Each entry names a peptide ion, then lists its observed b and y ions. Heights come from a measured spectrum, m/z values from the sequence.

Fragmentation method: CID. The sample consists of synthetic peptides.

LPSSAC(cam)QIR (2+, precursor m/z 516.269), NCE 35
(918.446,0.04) y8
(857.419,0.03) b8
(821.393,0.28) y7
(744.334,0.02) b7
(734.361,0.10) y6
(647.329,0.08) y5
(616.276,0.02) b6
(576.292,0.14) y4
(459.727,1.00) y8(2+)
(456.245,0.03) b5
(416.262,0.05) y3
(411.200,0.05) y7(2+)
(385.208,0.02) b4
(367.684,0.02) y6(2+)
(324.168,0.02) y5(2+)
(298.176,0.02) b3
(288.203,0.02) y2
(211.144,0.06) b2
(175.119,0.05) y1

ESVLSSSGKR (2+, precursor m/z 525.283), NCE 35
(875.447,0.01) b9
(833.484,0.03) y8
(734.416,0.22) y7
(621.331,0.41) y6
(603.298,0.02) b6
(534.299,0.14) y5
(516.266,1.00) b5
(460.762,0.13) y9(2+)
(447.267,0.07) y4
(438.227,0.02) b9(2+)
(429.234,0.02) b4
(417.246,0.10) y8(2+)
(367.711,0.08) y7(2+)
(360.235,0.04) y3
(316.150,0.05) b3
(311.169,0.02) y6(2+)
(175.119,0.03) y1

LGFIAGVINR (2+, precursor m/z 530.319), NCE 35
(946.547,0.04) y9
(889.525,0.03) y8
(885.519,0.03) b9
(771.476,0.09) b8
(742.457,0.22) y7
(658.392,0.20) b7
(629.373,0.74) y6
(559.324,0.31) b6
(558.336,1.00) y5
(502.302,0.64) b5
(501.314,0.18) y4
(473.777,0.02) y9(2+)
(445.266,0.12) y8(2+)
(431.265,0.22) b4
(402.246,0.32) y3
(371.732,0.03) y7(2+)
(318.181,0.23) b3
(289.162,0.11) y2
(175.119,0.01) y1